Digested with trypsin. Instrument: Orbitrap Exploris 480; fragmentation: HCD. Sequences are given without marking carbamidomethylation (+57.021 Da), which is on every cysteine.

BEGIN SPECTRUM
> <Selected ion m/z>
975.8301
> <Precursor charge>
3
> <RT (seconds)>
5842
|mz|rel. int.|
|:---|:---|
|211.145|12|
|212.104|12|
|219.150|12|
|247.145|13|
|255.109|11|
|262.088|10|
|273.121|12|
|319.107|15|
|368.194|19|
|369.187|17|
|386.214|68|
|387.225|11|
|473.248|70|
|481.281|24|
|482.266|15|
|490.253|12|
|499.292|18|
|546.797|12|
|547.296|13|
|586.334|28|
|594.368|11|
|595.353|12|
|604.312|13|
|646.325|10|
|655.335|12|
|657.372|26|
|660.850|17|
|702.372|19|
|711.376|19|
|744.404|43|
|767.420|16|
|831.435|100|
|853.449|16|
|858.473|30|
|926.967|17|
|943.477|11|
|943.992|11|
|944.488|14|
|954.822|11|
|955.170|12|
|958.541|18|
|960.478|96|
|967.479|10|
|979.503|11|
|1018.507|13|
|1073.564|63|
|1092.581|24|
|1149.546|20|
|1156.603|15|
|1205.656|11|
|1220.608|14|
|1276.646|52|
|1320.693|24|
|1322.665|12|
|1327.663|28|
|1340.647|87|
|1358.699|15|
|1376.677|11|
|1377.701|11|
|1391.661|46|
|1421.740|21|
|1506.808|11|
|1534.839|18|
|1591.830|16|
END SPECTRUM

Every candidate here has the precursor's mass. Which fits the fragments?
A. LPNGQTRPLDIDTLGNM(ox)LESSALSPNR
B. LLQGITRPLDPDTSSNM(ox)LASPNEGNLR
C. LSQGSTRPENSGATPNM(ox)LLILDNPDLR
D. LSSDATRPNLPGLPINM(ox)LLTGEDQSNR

LPNGQTRPLDIDTLGNM(ox)LESSALSPNR (A). The counts of b and y ions that match are 23 for A, 0 for B, 1 for C and 0 for D.

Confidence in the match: 0.98
Assigned peaks: 211.145 -> b(2); 212.104 -> int. PN; 262.088 -> int. NM(ox); 319.107 -> int. GNM(ox); 369.187 -> y(3)-NH3; 386.214 -> y(3); 473.248 -> y(4); 546.797 -> b(10)++; 547.296 -> b(10)++ M+1; 586.334 -> y(5); 655.335 -> int. PLDIDT; 657.372 -> y(6); 660.850 -> b(12)++; 702.372 -> b(13)-H2O++; 711.376 -> b(13)++; 744.404 -> y(7); 767.420 -> b(7); 831.435 -> y(8); 853.449 -> b(16)++; 926.967 -> b(17)++; 960.478 -> y(9); 1073.564 -> y(10); 1092.581 -> b(10); 1156.603 -> y(11)-CH4SO; 1205.656 -> b(11); 1220.608 -> y(11); 1320.693 -> b(12); 1327.663 -> y(13)-CH4SO; 1391.661 -> y(13); 1421.740 -> b(13); 1534.839 -> b(14); 1591.830 -> b(15)